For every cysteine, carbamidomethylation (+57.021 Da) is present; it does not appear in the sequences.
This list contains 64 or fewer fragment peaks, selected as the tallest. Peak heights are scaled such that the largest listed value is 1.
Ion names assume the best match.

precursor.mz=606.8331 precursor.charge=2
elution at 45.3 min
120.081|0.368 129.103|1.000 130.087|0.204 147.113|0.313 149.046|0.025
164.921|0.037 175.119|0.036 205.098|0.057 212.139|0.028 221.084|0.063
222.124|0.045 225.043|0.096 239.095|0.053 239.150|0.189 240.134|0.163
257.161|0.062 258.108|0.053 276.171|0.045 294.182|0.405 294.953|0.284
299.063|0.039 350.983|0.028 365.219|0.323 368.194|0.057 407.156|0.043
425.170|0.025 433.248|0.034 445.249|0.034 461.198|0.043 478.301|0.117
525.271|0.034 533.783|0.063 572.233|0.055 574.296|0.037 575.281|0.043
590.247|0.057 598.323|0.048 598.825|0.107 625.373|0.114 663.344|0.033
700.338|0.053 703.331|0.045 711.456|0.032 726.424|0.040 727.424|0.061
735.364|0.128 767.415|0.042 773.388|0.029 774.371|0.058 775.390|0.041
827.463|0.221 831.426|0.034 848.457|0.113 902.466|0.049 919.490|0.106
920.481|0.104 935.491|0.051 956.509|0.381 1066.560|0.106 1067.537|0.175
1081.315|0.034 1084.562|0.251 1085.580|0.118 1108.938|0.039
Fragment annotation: [(120.08, "immonium F"), (129.10, "y1-H2O"), (130.09, "y1-NH3"), (147.11, "y1"), (239.15, "b2-H2O"), (240.13, "b2-NH3"), (257.16, "b2"), (258.11, "internal QE"), (276.17, "y2-H2O"), (294.18, "y2"), (365.22, "y3"), (433.25, "internal TFLA"), (478.30, "y4"), (525.27, "b9-NH3++"), (533.78, "b9++"), (598.32, "parent-NH3++"), (625.37, "y5"), (726.42, "y6"), (735.36, "b6"), (827.46, "y7"), (831.43, "b7-NH3"), (848.46, "b7"), (902.47, "b8-NH3"), (919.49, "b8"), (956.51, "y8"), (1066.56, "b9"), (1067.54, "y9-NH3"), (1084.56, "y9")]
Top hit: KQETTFLAFK
Confidence: secure
PTMs: none | Formula: C57H89N13O16 | Monoisotopic mass: 1211.6550 Da | Error: -2.8 ppm | Matched intensity: 72% | Backbone bonds with an ion: 9 of 9 | Source protein: Integrator complex subunit 12 (INTS12, Q96CB8) | Organism: Homo sapiens | Measured neutral mass: 1211.652 Da

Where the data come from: The analysed material came from Homo sapiens. Fragmentation | HCD.